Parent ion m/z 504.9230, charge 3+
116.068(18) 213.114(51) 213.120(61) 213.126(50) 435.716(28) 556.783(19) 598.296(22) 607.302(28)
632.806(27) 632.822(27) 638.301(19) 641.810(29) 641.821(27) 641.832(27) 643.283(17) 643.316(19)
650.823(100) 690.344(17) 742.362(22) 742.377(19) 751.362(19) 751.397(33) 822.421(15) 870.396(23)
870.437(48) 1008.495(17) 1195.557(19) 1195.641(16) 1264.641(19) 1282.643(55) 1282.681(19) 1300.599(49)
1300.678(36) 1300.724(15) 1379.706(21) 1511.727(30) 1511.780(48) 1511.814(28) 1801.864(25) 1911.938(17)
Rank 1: GPHDVHVQIETSPP
Confidence: near certain, 99%
PTMs: none
Calculated mass: 1511.7369 Da
Error: +6.8 ppm
Explained intensity: 48%
Backbone bonds with an ion: 7 of 13
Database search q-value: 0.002
From protein: L-amino-acid oxidase (IL4I1, Q96RQ9)
Precursor neutral mass: 1511.747 Da
What each peak is: 650.823 is b12^2+, 1282.643 is b12-18, 213.126 is y2, 1300.599 is b12, 870.437 is b8, 641.810 is b12-18^2+, 607.302 is b11^2+, 435.716 is b8^2+, 598.296 is b11-18^2+, 742.362 is b7, 1379.706 is b13-18, 556.783 is b10^2+, 1195.557 is b11-18, 643.316 is y6, 116.068 is y1, 690.344 is b13-18^2+, 643.283 is b6

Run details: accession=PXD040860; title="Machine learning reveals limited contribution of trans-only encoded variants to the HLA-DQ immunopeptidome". Origin (species): Homo sapiens. Conditions of this sample: run type: fraction series; strain: IHW09075; material: HLA-homozygous B lymphoblastoid cells; medium: RPMI with 15% fetal bovine serum and sodium pyruvate; extract: HLA-DQ-bound peptides (SPVL3 antibody affinity eluate); fraction: RP-HPLC fraction 18. Protease treatment was omitted before the peptides were measured. Instrument: TripleTOF 5600.